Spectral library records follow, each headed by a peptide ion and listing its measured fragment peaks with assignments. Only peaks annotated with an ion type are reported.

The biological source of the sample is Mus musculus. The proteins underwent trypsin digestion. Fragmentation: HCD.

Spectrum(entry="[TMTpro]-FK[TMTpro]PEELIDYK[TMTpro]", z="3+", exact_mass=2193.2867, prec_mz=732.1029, mass_to_charge=np.array([120.081,136.076,305.214,442.797,451.320,452.284,555.845,614.382,620.364,676.907,729.410,790.963,842.494,872.012,955.579,1084.620,1310.719,1580.929]), height=np.array([156,271,309,298,1000,260,126,631,424,430,429,499,214,140,129,128,342,133]), label=["immonium F","immonium Y","whole tag","b2(2+)","y1","b1","b4(2+)","y2","b5(2+)","b6(2+)","y3","b8(2+)","y4","y9(2+)","y5","y6","y8","b8"])
Probability correct: 99%

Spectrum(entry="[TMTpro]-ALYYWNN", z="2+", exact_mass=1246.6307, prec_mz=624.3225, mass_to_charge=np.array([136.076,159.092,229.093,230.077,247.104,301.130,305.214,322.155,348.257,350.150,376.251,416.157,433.183,461.341,464.193,489.336,579.219,615.810,652.398,787.467,815.461,973.546,1001.541,1115.584]), height=np.array([432,814,38,151,175,66,23,39,41,50,221,85,27,32,13,381,11,12,922,211,1000,90,92,23]), label=["immonium Y","immonium W","y2-H2O","y2-NH3","y2","WN internal","whole tag","YW-CO internal","a1","YW internal","b1","y3-NH3","y3","a2","YWN internal","b2","y4-NH3","precursor-NH3(2+)","b3","a4","b4","a5","b5","b6"])
Probability correct: 99%

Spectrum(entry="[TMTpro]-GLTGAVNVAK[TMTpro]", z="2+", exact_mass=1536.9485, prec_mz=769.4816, mass_to_charge=np.array([305.214,362.235,447.327,451.321,475.320,522.357,576.368,621.426,633.391,676.432,704.428,735.469,760.478,760.969,803.496,834.536,905.576,917.538,962.597,988.610,1016.606,1063.642,1087.642,1176.730]), height=np.array([371,248,152,985,458,832,521,412,303,150,826,773,378,461,854,374,160,1000,497,167,863,444,681,165]), label=["whole tag","b1","a2","y1","b2","y2","b3","y3","b4","a5","b5","y4","precursor-H2O(2+)","precursor-NH3(2+)","b6","y5","y6","b7","y7","a8","b8","y8","b9","y9"])
Probability correct: 99%

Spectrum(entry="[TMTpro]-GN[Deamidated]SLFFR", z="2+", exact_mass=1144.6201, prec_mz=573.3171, mass_to_charge=np.array([120.081,157.108,158.092,175.119,267.149,295.145,305.161,305.215,322.188,348.192,362.235,452.230,469.257,477.263,546.284,564.297,582.340,649.384,651.361,659.370,669.372,677.379,766.388,767.372,784.396,796.452,824.448,943.522,971.511]), height=np.array([591,21,121,525,54,29,207,26,57,22,15,92,34,408,16,114,27,85,19,33,1000,446,24,28,38,76,478,59,116]), label=["immonium F","y1-H2O","y1-NH3","y1","FF-CO internal","FF internal","y2-NH3","whole tag","y2","SLF internal","b1","y3-NH3","y3","b2","b3-H2O","b3","y4","a4","y5-H2O","b4-H2O","y5","b4","y6-H2O","y6-NH3","y6","a5","b5","a6","b6"])
Probability correct: 99%